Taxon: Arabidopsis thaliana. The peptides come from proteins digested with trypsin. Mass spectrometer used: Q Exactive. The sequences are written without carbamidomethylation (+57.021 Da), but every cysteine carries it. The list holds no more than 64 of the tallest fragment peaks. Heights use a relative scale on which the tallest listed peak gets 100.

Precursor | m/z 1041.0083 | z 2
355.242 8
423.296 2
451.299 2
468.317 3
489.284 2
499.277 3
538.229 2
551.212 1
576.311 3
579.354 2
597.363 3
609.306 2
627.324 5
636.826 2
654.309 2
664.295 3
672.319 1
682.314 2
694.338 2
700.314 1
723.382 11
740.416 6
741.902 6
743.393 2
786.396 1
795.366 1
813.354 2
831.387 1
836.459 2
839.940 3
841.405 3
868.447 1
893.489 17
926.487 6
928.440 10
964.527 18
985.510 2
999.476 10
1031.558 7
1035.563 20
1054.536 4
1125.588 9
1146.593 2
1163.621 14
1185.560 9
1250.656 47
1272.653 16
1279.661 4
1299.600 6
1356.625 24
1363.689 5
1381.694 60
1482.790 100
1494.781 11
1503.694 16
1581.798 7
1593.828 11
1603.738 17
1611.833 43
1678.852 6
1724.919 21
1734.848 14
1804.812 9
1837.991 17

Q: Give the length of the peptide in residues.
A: Number of residues: 20.

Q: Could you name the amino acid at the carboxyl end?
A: It is arginine (R).

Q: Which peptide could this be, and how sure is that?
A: SEEGPSLMSQAAGIFSSINR (0.99)

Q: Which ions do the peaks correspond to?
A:
m/z 489.28: y4
m/z 576.31: y5
m/z 723.38: y6
m/z 836.46: y7
m/z 893.49: y8
m/z 964.53: y9
m/z 1035.56: y10
m/z 1163.62: y11
m/z 1250.66: y12
m/z 1381.69: y13
m/z 1494.78: y14
m/z 1581.80: y15
m/z 1678.85: y16
m/z 839.94: y16++
m/z 868.45: y17++
m/z 700.31: b7
m/z 1146.59: y11-NH3
m/z 1363.69: y13-H2O
m/z 682.31: b7-H2O
m/z 813.35: b8-H2O
m/z 672.32: a7
Looks chimeric with: QILIEPIFAQWIQSAHGK, charge 2, m/z 1040.08; its peaks: b4 468.32, b5 597.36, y6 627.32, y8 926.49, y10 1125.59, y11 1272.65, y13 1482.79, y14 1611.83, y15 1724.92